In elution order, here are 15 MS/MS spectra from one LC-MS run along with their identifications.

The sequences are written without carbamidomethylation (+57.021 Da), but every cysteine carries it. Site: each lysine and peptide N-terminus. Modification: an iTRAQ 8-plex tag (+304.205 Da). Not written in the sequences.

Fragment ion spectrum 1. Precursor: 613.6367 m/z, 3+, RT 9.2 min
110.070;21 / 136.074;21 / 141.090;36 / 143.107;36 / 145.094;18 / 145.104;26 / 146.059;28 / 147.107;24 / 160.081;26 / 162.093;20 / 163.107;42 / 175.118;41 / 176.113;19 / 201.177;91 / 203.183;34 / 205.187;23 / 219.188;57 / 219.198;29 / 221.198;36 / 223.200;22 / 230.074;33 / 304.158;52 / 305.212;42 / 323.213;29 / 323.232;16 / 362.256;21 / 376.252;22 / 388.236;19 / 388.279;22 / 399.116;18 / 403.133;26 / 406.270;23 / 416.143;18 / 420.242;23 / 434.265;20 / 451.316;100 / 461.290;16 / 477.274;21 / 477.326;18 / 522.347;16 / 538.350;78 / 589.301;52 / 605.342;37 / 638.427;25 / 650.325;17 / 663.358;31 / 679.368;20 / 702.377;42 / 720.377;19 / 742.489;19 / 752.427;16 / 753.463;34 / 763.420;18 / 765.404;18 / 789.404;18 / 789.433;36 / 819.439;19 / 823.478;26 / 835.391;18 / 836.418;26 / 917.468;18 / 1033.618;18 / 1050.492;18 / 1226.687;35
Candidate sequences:
1) TAQDDSQSIGLDER [fairly confident, 90%]
Formula: C67[13C]7H123N22[15N]O31
Precursor error: -4.2 ppm
Bonds covered: 9 of 13
Order not shown by the fragments: T1-Q3, G10-D12
Assignments: 175.118 [y1], 304.158 [y2], 589.301 [y5], 702.377 [y6], 789.404 [y7], 917.468 [y8], 605.342 [b3], 720.377 [b4], 835.391 [b5], 1050.492 [b7], 305.212 [whole tag]

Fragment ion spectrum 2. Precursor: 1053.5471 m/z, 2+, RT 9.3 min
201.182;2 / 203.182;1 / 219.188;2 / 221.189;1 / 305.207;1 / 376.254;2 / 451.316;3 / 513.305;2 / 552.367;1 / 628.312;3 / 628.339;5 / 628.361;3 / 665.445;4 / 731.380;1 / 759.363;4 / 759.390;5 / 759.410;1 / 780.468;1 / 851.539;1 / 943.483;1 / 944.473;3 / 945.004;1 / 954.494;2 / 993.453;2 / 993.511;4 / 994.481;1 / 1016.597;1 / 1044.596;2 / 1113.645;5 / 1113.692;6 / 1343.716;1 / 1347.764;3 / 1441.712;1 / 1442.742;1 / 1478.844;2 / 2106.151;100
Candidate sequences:
1) AHDMPHPHVDLTK [confident, 99%]
Formula: C79[13C]14H148N26[15N]2O25S
Precursor error: -24.0 ppm
Bonds covered: 10 of 12
Order not shown by the fragments: P5-H6, H8-V9
Assignments: 451.316 [y1], 552.367 [y2], 665.445 [y3], 780.468 [y4], 1016.597 [y6], 1113.645 [y7], 1347.764 [y9], 376.254 [b1], 513.305 [b2], 628.339 [b3], 759.363 [b4], 1441.712 [b10], 731.380 [y10-NH3++]

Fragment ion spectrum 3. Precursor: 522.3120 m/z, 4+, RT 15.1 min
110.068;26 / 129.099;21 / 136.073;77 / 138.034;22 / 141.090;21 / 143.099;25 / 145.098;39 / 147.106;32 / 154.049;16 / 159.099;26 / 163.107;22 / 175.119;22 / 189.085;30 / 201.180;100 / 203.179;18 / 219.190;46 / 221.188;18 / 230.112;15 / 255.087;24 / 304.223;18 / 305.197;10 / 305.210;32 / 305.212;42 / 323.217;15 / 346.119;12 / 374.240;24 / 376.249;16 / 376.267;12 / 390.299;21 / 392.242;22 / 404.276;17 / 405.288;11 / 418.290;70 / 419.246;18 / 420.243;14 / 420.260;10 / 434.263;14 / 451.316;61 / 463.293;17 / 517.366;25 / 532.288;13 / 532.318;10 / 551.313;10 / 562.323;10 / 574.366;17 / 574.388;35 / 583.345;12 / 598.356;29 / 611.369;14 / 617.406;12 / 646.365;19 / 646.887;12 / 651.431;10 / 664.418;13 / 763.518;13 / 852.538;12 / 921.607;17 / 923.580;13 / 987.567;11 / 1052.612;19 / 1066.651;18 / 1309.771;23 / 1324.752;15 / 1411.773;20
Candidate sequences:
1) DKAELGSLAAAK [fairly confident, 90%]
Formula: C71[13C]21H160N23[15N]3O27
Precursor error: -17.8 ppm
Bonds covered: 8 of 11
Order not shown by the fragments: G6-S7
Assignments: 451.316 [y1], 664.418 [y4], 420.243 [b1], 852.538 [b2], 923.580 [b3], 1052.612 [b4], 583.345 [b5++], 1309.771 [b7], 646.365 [b7-H2O++], 392.242 [a1], 305.212 [whole tag]

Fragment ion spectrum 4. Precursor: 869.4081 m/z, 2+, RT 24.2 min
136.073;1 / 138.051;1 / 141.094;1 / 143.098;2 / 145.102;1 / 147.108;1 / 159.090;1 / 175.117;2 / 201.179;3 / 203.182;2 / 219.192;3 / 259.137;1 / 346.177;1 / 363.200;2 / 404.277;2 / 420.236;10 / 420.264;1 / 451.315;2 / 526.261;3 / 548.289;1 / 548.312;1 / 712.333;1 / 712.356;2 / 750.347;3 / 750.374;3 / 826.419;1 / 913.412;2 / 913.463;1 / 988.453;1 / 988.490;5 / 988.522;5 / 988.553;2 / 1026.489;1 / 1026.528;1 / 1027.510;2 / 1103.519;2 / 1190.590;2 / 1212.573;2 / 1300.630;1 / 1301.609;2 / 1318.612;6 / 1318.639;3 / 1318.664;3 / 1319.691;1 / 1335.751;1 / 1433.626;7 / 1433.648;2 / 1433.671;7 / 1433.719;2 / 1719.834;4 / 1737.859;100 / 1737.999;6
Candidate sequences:
1) DQSDYLWYSTR [confident, 99%]
Formula: C71[13C]7H112N19[15N]O25
Precursor error: -17.0 ppm
Bonds covered: 9 of 10
Order not shown by the fragments: S9-T10
Assignments: 175.117 [y1], 363.200 [y3], 526.261 [y4], 712.333 [y5], 988.490 [y7], 1103.519 [y8], 1318.612 [y10], 420.236 [b1], 548.289 [b2], 750.347 [b4], 913.412 [b5], 1026.489 [b6], 1212.573 [b7], 259.137 [y2-NH3], 346.177 [y3-NH3], 136.073 [Y immonium], 159.090 [W immonium]

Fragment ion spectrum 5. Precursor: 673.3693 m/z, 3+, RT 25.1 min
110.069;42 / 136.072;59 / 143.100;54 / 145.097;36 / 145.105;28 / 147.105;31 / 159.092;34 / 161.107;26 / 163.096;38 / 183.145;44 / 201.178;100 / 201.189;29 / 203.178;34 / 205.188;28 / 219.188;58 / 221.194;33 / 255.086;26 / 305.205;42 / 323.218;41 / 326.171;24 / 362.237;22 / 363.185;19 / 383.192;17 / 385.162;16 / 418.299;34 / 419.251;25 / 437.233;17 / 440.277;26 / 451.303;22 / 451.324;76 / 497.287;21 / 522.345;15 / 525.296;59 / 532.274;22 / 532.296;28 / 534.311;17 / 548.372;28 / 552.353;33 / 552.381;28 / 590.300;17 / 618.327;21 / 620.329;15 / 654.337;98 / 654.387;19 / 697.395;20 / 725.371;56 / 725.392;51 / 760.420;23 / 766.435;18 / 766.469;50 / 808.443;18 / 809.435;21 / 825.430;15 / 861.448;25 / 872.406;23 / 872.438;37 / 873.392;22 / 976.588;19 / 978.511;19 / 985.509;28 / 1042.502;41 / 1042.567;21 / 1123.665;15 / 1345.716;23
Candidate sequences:
1) GYEAM[+15.9949]LGPIDVTK [confident, 99%]
Formula: C76[13C]14H148N20[15N]2O27S
Precursor error: -7.7 ppm
Bonds covered: 10 of 12
Order not shown by the fragments: D10-T12
Assignments: 451.324 [y1], 766.469 [y4], 440.277 [y5++], 976.588 [y6], 362.237 [b1], 525.296 [b2], 654.337 [b3], 725.371 [b4], 872.406 [b5], 985.509 [b6], 1042.502 [b7], 326.171 [internal-PID], 383.192 [internal-GPID]

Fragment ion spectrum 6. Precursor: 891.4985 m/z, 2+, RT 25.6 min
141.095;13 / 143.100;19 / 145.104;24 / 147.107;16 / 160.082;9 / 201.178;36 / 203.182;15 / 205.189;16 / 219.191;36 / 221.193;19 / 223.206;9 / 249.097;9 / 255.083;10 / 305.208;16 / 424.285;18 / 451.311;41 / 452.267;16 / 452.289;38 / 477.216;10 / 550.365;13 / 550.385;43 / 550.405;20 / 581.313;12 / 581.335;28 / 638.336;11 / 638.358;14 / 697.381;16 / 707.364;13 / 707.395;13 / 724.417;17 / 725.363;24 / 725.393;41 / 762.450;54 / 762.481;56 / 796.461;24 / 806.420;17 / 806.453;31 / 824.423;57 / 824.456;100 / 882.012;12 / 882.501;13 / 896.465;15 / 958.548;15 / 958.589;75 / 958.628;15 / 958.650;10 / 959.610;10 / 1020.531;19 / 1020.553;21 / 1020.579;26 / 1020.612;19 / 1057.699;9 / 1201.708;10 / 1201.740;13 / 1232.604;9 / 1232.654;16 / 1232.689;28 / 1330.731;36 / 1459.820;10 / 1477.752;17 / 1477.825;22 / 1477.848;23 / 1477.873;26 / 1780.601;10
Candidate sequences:
1) FEGSVPVPDVK [confident, 99%]
Formula: C68[13C]14H132N18[15N]2O23
Precursor error: -20.2 ppm
Bonds covered: 8 of 10
Order not shown by the fragments: P6-V7, P8-D9
Assignments: 451.311 [y1], 550.385 [y2], 762.481 [y4], 958.589 [y6], 1201.708 [y9], 1330.731 [y10], 452.289 [b1], 581.313 [b2], 638.336 [b3], 725.363 [b4], 824.456 [b5], 1020.579 [b7], 1232.654 [b9], 707.364 [b4-H2O], 806.420 [b5-H2O], 424.285 [a1], 697.381 [a4], 882.501 [p-H2O++]

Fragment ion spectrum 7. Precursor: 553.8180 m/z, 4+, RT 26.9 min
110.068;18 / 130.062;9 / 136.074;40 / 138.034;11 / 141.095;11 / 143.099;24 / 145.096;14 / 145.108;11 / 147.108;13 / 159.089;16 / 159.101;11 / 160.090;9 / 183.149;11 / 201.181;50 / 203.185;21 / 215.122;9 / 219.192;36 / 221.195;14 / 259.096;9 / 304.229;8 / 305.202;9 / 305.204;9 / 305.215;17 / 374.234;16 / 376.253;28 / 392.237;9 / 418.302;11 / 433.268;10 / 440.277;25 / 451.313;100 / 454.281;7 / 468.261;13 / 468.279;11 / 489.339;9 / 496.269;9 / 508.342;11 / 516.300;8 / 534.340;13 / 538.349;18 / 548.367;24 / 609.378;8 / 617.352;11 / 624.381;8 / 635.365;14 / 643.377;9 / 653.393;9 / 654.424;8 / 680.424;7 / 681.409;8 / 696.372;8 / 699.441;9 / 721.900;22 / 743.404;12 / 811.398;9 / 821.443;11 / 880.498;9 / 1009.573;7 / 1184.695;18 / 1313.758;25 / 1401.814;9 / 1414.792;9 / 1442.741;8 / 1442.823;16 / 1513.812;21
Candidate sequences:
1) ALLDRVPDEEAFTK [confident, 99%]
Formula: C85[13C]14H162N24[15N]2O30
Precursor error: +3.1 ppm
Bonds covered: 7 of 13
Order not shown by the fragments: L3-D8, F12-T13
Assignments: 451.313 [y1], 699.441 [y3], 376.253 [b1], 489.339 [b2], 1184.695 [b8], 1313.758 [b9], 721.900 [b10++], 1513.812 [b11], 468.261 [internal-DRVP], 305.215 [whole tag]

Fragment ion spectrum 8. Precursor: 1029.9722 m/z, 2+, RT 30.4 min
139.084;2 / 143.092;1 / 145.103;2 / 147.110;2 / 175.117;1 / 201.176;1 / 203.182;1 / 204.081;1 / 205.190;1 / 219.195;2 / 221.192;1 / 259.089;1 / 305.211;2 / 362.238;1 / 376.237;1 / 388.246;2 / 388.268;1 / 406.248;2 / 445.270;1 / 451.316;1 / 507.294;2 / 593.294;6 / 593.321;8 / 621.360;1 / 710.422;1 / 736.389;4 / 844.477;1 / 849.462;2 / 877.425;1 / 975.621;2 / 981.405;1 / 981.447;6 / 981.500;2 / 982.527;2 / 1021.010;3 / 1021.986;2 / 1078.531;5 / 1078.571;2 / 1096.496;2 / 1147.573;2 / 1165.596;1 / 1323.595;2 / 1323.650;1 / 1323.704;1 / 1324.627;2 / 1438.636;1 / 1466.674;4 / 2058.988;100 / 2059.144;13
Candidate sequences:
1) TTNDINDSWDSMISR [fairly confident, 90%]
Formula: C78[13C]7H135N24[15N]O32S
Precursor error: -16.1 ppm
Bonds covered: 6 of 14
Order not shown by the fragments: T1-N3, N6-D7, S8-D10, S11-S14
Assignments: 175.117 [y1], 981.447 [y8], 1323.595 [y11], 1438.636 [y12], 621.360 [b3], 736.389 [b4], 849.462 [b5], 1078.531 [b7], 1466.674 [b10], 1147.573 [b8-H2O], 305.211 [whole tag]

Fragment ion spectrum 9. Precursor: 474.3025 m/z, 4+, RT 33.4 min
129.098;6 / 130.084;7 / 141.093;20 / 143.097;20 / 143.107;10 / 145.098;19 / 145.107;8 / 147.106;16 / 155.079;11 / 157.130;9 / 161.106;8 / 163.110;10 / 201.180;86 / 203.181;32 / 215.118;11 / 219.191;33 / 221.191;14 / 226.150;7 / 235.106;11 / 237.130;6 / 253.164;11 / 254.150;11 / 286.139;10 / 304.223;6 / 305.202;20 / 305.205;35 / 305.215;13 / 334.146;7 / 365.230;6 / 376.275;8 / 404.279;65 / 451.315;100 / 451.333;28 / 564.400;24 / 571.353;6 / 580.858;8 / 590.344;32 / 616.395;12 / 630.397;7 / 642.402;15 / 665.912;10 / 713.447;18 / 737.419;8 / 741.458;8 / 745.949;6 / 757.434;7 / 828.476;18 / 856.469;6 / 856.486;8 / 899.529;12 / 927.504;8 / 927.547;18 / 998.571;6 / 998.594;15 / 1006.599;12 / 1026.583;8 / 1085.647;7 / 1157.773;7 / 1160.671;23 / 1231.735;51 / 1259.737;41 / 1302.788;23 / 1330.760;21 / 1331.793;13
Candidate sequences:
1) VADFLRPGVALK [confident, 99%]
Formula: C74[13C]14H148N22[15N]2O21
Precursor error: +7.8 ppm
Bonds covered: 8 of 11
Order not shown by the fragments: A2-D3, L5-R6, P7-G8
Assignments: 451.315 [y1], 564.400 [y2], 1157.773 [y8], 745.949 [y11++], 404.279 [b1], 590.344 [b3], 737.419 [b4], 1006.599 [b6], 1160.671 [b8], 1259.737 [b9], 1330.760 [b10], 1085.647 [b7-H2O], 1231.735 [a9], 254.150 [internal-PGV]

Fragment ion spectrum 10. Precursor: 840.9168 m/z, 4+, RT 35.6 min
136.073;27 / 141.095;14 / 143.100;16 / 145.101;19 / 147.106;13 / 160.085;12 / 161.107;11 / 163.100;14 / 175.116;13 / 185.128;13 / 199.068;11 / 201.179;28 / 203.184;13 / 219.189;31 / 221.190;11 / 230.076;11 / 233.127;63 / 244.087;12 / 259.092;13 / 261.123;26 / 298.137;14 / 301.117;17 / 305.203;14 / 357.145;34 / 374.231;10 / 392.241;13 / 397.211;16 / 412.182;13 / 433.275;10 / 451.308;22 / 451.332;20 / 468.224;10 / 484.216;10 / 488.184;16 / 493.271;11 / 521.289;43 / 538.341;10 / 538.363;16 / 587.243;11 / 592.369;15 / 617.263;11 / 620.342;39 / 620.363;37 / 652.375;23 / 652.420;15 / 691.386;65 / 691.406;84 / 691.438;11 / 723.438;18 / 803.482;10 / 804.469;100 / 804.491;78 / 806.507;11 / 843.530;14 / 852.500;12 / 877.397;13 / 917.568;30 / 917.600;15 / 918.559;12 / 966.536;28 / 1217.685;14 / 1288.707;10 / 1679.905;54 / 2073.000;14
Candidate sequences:
1) SEVAILANDAPYPYPSGDMVNEANSK [fairly confident, 90%]
Formula: C133[13C]14H230N36[15N]2O49S
Precursor error: -12.6 ppm
Bonds covered: 10 of 25
Order not shown by the fragments: A7-D9, P11-E22, A23-N24, S25-K26
Assignments: 538.341 [y2], 723.438 [y4], 2073.000 [y16], 392.241 [b1], 521.289 [b2], 620.363 [b3], 691.386 [b4], 804.469 [b5], 917.568 [b6], 1217.685 [b9], 1288.707 [b10], 592.369 [a3], 301.117 [internal-AND], 357.145 [internal-PSGD], 488.184 [internal-PSGDM], 617.263 [internal-PYPSGD], 136.073 [Y immonium]

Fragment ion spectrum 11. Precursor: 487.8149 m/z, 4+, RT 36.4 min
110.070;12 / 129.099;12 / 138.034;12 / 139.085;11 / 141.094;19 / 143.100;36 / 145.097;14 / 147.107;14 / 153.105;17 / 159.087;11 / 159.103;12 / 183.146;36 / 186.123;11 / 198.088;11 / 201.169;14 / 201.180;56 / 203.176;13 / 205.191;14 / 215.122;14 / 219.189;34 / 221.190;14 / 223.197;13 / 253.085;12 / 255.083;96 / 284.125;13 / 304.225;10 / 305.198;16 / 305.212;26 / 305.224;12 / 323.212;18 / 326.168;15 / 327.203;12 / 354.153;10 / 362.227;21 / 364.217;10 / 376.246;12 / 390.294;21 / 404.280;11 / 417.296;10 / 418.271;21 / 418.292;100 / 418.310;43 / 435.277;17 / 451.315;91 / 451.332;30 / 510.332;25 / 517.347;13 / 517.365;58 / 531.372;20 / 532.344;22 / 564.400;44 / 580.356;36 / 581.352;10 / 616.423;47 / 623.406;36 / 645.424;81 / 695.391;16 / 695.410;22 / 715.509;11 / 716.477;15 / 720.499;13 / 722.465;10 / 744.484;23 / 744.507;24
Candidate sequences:
1) IVVVGAGSAGLGVLK [confident, 99%]
Formula: C75[13C]14H158N22[15N]2O23
Precursor error: -1.9 ppm
Bonds covered: 8 of 14
Order not shown by the fragments: G5-G10, G12-V13
Assignments: 451.315 [y1], 564.400 [y2], 720.499 [y4], 417.296 [y5++], 418.292 [b1], 517.365 [b2], 616.423 [b3], 715.509 [b4], 580.356 [y10-NH3++], 390.294 [a1], 327.203 [internal-VVGA], 305.212 [whole tag]

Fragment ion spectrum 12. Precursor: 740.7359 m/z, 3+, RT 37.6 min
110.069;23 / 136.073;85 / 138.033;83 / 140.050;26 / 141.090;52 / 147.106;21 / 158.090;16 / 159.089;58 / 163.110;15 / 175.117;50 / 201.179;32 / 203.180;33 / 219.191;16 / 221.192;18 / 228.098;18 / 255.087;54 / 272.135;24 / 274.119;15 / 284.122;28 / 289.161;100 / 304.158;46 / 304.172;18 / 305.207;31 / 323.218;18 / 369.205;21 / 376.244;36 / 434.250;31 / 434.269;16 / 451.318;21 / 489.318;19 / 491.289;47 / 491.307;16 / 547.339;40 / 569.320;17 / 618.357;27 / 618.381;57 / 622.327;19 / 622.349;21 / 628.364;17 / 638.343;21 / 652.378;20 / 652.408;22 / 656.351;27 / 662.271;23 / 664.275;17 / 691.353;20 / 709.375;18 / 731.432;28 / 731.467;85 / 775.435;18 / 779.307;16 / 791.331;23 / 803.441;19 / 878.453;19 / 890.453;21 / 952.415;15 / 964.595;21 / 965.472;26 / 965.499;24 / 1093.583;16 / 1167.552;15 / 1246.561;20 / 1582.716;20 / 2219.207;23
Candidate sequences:
1) ELALPEGIQSGQEIEFR [fairly confident, 90%]
Formula: C91[13C]7H158N25[15N]O32
Precursor error: +5.3 ppm
Bonds covered: 7 of 16
Order not shown by the fragments: P5-Q9, G11-F16
Assignments: 175.117 [y1], 878.453 [y7], 965.472 [y8], 434.250 [b1], 547.339 [b2], 618.381 [b3], 731.467 [b4], 158.090 [y1-NH3]

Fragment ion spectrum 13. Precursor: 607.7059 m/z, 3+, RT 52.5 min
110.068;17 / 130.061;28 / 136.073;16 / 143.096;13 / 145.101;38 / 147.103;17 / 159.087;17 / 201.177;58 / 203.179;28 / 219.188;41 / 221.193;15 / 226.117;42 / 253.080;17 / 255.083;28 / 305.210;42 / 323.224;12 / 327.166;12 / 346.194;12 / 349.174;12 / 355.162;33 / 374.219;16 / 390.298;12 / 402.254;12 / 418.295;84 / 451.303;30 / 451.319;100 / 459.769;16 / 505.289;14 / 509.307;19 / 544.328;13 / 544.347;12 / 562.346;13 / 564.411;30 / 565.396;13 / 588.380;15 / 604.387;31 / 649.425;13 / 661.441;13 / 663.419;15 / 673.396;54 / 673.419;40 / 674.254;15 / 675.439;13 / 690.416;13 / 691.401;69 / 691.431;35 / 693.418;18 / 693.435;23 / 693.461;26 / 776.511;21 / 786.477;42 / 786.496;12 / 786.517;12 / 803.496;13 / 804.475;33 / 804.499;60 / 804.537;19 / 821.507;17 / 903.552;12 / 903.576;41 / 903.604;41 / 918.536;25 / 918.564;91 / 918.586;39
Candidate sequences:
1) LWSLVPQELK [confident, 99%]
Formula: C72[13C]14H141N19[15N]2O21
Precursor error: -3.4 ppm
Bonds covered: 9 of 9
Order not shown by the fragments: none
Assignments: 451.319 [y1], 564.411 [y2], 693.435 [y3], 821.507 [y4], 918.564 [y5], 509.307 [y6++], 418.295 [b1], 604.387 [b2], 691.401 [b3], 804.499 [b4], 903.552 [b5], 675.439 [y3-H2O], 803.496 [y4-H2O], 804.475 [y4-NH3], 402.254 [y4-H2O++], 693.418 [y9-H2O++], 673.396 [b3-H2O], 786.477 [b4-H2O], 390.298 [a1], 663.419 [a3], 226.117 [internal-PQ], 355.162 [internal-PQE]

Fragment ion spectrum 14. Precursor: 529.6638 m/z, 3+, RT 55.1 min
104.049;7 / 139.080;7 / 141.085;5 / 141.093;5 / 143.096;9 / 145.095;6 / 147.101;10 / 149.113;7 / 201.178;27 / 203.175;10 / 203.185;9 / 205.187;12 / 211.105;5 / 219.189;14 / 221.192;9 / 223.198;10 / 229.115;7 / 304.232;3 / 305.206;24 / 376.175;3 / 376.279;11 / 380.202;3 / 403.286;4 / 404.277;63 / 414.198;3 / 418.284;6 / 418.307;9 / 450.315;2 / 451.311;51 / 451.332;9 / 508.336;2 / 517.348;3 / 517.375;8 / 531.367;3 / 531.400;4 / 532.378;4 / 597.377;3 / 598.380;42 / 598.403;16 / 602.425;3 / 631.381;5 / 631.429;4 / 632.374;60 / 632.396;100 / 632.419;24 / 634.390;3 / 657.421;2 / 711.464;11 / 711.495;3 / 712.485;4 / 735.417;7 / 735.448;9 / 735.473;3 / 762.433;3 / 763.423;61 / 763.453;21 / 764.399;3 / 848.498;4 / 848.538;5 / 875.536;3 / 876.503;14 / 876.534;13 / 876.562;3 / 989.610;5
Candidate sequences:
1) VIDMLLFK [confident, 99%]
Formula: C61[13C]14H127N15[15N]2O17S
Precursor error: -2.0 ppm
Bonds covered: 7 of 7
Order not shown by the fragments: none
Assignments: 451.311 [y1], 598.380 [y2], 711.464 [y3], 404.277 [b1], 517.375 [b2], 632.396 [b3], 763.423 [b4], 876.503 [b5], 989.610 [b6], 376.279 [a1], 229.115 [internal-ID], 104.049 [M immonium]

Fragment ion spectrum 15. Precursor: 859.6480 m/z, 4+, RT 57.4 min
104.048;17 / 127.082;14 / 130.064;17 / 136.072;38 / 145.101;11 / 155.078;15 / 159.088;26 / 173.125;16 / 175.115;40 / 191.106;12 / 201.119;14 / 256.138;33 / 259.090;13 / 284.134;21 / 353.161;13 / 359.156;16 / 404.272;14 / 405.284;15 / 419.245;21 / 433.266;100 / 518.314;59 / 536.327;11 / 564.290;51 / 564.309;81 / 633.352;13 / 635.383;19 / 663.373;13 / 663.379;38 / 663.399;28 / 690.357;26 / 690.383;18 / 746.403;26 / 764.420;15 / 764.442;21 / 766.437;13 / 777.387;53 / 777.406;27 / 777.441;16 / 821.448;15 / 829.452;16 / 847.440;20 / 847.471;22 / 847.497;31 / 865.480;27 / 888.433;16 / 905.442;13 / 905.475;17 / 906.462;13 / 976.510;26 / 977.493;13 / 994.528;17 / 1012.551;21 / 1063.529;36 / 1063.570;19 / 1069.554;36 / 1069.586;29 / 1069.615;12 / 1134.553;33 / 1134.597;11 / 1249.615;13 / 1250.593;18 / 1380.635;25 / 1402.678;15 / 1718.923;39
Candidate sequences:
1) QMVTTFGMSDIGPWSLMDASAQSGDVIMR [confident, 99%]
Formula: C140[13C]7H235N38[15N]O47S4
Precursor error: -19.1 ppm
Bonds covered: 16 of 28
Order not shown by the fragments: M8-D10, I11-L16, M17-D18, S20-A21, G24-D25, I27-R29
Assignments: 419.245 [y3], 518.314 [y4], 690.357 [y6], 777.387 [y7], 905.442 [y8], 1063.529 [y10], 1134.553 [y11], 1380.635 [y13], 433.266 [b1], 564.309 [b2], 663.379 [b3], 764.420 [b4], 865.480 [b5], 1012.551 [b6], 1069.554 [b7], 1402.678 [b10], 888.433 [y8-NH3], 746.403 [b4-H2O], 847.471 [b5-H2O], 994.528 [b6-H2O], 536.327 [a2], 635.383 [a3], 359.156 [internal-SGDV]

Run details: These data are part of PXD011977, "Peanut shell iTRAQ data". Species of origin: Arachis hypogaea. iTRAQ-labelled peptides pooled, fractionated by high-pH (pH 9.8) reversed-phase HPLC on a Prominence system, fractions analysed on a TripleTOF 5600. Sample details: run type: fraction series; material: shell; extract: high-pH reversed-phase peptide fraction; itraq channels: mixed treatment conditions. enzyme=trypsin. Spectra were acquired on TripleTOF 5600.